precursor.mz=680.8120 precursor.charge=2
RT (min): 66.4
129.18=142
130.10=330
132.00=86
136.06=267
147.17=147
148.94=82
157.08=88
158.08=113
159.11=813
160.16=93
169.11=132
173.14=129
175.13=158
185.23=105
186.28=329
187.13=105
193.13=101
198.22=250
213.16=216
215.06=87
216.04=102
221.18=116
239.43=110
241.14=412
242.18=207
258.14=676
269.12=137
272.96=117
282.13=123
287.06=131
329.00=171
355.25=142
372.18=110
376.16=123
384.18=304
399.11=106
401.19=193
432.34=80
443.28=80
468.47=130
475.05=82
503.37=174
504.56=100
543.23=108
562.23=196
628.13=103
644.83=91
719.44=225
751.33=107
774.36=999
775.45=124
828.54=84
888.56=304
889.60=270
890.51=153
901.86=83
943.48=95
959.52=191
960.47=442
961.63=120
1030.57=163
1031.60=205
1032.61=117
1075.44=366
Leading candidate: WVDWPDSVNDK
P(correct): 99%
Runners-up: none close
Share of listed intensity explained: 31%; Bonds covered: 6 of 10; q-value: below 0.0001; From protein: 1-aminocyclopropane-1-carboxylate deaminase (MSMEG_6740, A0R710); Taxon: Mycolicibacterium smegmatis
Fragment assignments:
129.18,y1-H2O
130.10,y1-NH3
147.17,y1
258.14,a2
376.16,y3
401.19,b3
562.23,y5
774.36,y7
775.45,y7 M+1
960.47,y8
961.63,y8 M+1
1075.44,y9

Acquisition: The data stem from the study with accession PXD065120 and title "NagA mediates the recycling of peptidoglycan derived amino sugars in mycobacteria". organism=Mycolicibacterium smegmatis. The proteins had been digested by trypsin. Recorded on Orbitrap Fusion. Low-resolution MS/MS; allow 0.5 m/z on fragment masses.